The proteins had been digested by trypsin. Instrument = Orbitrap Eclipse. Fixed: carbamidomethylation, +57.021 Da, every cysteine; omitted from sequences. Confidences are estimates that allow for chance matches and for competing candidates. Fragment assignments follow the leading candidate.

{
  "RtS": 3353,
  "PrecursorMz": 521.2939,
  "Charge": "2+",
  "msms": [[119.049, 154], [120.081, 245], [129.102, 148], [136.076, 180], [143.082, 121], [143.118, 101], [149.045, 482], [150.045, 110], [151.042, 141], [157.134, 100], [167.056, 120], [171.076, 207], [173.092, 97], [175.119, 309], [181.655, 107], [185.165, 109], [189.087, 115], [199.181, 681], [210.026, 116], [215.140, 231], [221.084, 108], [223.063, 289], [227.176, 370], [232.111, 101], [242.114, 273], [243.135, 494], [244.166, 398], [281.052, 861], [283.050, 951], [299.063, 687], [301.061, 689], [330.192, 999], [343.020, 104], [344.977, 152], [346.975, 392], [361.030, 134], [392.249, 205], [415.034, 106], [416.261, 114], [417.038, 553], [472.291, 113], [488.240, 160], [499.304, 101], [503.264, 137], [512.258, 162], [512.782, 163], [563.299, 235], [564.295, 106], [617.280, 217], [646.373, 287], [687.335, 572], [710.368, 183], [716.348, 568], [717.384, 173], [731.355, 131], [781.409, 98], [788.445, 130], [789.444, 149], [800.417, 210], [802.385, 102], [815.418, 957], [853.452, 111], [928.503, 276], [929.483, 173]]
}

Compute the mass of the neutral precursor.
Take the m/z, subtract 1.00728, multiply what remains by 2, and you get 1040.573 Da.

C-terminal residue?
Lysine [K].

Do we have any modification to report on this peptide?
No modification to report.

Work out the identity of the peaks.
244.166 → y2
488.240 → y4
617.280 → y5
716.348 → y6
815.418 → y7
928.503 → y8
227.176 → b2
129.102 → y1-H2O
199.181 → a2
512.782 → prec-NH3²⁺

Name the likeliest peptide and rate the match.
- ILVVEDEPK [very strong]

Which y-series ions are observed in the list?
y2, y4, y5, y6, y7 and y8.

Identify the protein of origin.
Transcriptional regulatory protein TcrA (tcrA, O07776), residues 25 to 33.